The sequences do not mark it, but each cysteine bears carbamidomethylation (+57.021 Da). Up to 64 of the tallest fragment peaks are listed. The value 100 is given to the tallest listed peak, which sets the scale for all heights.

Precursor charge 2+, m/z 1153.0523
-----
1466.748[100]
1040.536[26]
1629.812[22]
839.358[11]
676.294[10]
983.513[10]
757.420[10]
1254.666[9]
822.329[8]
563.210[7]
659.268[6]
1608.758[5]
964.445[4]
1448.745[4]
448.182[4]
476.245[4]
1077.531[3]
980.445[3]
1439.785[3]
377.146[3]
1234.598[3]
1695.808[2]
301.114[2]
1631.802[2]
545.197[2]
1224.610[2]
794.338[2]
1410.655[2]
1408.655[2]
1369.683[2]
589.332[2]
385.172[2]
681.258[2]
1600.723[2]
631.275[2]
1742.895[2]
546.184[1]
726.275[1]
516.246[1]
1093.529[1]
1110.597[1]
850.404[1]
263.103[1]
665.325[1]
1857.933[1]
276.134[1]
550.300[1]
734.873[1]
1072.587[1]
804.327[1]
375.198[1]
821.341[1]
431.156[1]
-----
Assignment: DFNADLYPDTLGPEPAITAER
Conf.: very high, 99%
Also possible: none
Modifications: none | Matched intensity: 82% | Backbone bonds with an ion: 14 of 20 | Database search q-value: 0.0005 | Source protein: Coronin (NEMVEDRAFT_v1g157985, A7RFP3) | Taxon: Nematostella vectensis | Residues the ladder does not order: D1-F2, T10-L11, P13-E14, P15-A16, A19-R21
Explained peaks:
mz,ion
263.103,b2
301.114,NAD internal
375.198,y3
377.146,b3
431.156,b4-17
448.182,b4
476.245,y4
545.197,b5-18
546.184,b5-17
563.210,b5
589.332,y5
659.268,b6-17
676.294,b6
757.420,y7
821.341,b7-18
822.329,b7-17
839.358,b7
983.513,y9
1040.536,y10
1254.666,y12
1369.683,y13
1448.745,y14-18
1466.748,y14
1629.812,y15
1742.895,y16
1857.933,y17

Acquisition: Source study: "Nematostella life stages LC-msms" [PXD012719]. The sample originates from Nematostella vectensis. Proteins were proteolysed with trypsin. The mass spectrometer used for acquisition was Q Exactive. These are deconvoluted peaks, so an ion of higher charge, the precursor included, can appear at its 1+ m/z.